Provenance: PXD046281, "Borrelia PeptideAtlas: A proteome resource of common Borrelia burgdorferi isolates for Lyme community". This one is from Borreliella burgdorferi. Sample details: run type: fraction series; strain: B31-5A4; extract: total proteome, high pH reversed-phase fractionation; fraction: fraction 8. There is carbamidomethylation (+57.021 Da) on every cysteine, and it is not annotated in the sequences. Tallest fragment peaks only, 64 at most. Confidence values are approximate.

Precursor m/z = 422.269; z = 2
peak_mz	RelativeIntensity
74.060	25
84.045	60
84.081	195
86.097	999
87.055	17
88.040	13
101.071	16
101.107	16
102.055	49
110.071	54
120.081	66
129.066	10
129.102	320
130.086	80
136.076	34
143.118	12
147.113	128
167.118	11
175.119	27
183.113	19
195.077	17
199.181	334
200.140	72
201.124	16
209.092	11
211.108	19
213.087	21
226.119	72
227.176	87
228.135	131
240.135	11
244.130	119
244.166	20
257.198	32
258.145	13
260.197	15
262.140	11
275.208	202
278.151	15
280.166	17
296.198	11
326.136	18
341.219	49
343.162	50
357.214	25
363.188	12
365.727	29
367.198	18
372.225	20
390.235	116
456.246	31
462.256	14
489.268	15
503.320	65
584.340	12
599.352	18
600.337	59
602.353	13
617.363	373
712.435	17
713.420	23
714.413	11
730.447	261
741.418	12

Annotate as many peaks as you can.
  147.113 y1
  275.208 y2
  390.235 y3
  503.320 y4
  617.363 y5
  730.447 y6
  365.727 y6^2
  227.176 b2
  341.219 b3
  129.102 y1-H2O
  130.086 y1-NH3
  257.198 y2-H2O
  372.225 y3-H2O
  600.337 y5-NH3
  713.420 y6-NH3
  357.214 y6-NH3^2
  199.181 a2
  200.140 int. LN-CO
  228.135 int. LN
  244.130 int. N(deam)K
  343.162 int. NIN(deam)
  456.246 int. LNIN(deam)
  84.081 imm K-NH3
  86.097 imm L/I
  87.055 imm N
  101.107 imm K
  714.413 y6-NH3 isotope

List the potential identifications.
{"LLNIN(deam)KK": 0.99}